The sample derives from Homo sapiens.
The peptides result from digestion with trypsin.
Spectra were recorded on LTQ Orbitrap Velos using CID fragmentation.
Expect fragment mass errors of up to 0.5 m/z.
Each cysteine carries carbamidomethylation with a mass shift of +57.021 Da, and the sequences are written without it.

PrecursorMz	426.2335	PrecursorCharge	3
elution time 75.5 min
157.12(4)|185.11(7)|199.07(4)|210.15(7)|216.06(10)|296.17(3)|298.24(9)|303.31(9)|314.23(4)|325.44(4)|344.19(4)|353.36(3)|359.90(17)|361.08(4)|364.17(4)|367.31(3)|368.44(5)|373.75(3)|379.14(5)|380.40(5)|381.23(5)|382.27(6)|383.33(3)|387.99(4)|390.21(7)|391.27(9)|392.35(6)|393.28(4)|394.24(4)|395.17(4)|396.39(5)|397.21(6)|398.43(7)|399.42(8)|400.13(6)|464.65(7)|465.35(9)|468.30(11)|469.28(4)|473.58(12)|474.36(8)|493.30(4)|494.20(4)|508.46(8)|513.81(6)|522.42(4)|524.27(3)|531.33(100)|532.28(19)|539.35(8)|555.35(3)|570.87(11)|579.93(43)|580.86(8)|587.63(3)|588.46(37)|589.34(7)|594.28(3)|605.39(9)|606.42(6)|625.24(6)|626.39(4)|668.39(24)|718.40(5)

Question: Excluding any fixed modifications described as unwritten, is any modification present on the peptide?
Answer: Affirmative: a SILAC label on K11.

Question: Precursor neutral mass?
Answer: Mass (neutral) 1275.679 Da, computed as (m/z − 1.00728) × 3.

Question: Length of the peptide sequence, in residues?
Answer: 11 residues long.

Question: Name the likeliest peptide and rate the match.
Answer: TNDEVIHGIFK(+4)
Probability: 99%

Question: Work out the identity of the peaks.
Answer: {"298.24": "y2", "468.30": "y4", "605.39": "y5", "303.31": "y5²⁺", "718.40": "y6", "359.90": "y6²⁺", "531.33": "y9²⁺", "588.46": "y10²⁺", "216.06": "b2", "469.28": "y4 isotope"}

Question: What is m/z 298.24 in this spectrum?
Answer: m/z 298.24 represents y2, namely the last 2 residues (FK), charge 1+.

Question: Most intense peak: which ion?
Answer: The peak at m/z 531.33 comes from y9²⁺, that is, the last 9 residues (DEVIHGIFK), charge 2+.

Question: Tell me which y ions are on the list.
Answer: y2, y4, y5, y6, y9 and y10.

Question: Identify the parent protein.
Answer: Transportin-3 (TNPO3, Q9Y5L0), residues 356 to 366.